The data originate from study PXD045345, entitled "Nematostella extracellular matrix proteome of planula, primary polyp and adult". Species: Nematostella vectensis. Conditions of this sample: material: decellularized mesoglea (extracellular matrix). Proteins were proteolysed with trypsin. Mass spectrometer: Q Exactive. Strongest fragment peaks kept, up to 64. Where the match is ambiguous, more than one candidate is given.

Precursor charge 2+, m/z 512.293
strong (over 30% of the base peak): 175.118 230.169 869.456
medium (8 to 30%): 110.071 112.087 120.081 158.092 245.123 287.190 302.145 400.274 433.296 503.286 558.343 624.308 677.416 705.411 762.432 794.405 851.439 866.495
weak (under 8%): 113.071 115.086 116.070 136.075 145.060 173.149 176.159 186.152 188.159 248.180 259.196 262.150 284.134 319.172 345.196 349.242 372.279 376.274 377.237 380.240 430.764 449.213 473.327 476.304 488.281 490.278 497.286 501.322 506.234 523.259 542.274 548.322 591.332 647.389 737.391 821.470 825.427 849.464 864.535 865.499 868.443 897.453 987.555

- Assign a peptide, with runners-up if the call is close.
  1) (+229.16)-GLTGFGSR - near certain, 99%

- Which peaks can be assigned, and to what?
  112.087 (R-NH3 immonium); 120.081 (F immonium); 158.092 (y1-NH3); 175.118 (y1); 230.169 (intact tag); 245.123 (y2-NH3); 259.196 (a1); 262.150 (y2); 287.190 (b1); 302.145 (y3-NH3); 319.172 (y3); 372.279 (a2); 400.274 (b2); 449.213 (y4-NH3); 473.327 (a3); 501.322 (b3); 503.286 (precursor-H2O 2+); 506.234 (y5-NH3); 523.259 (y5); 558.343 (b4); 624.308 (y6); 677.416 (a5); 705.411 (b5); 737.391 (y7); 762.432 (b6); 821.470 (a7); 849.464 (b7)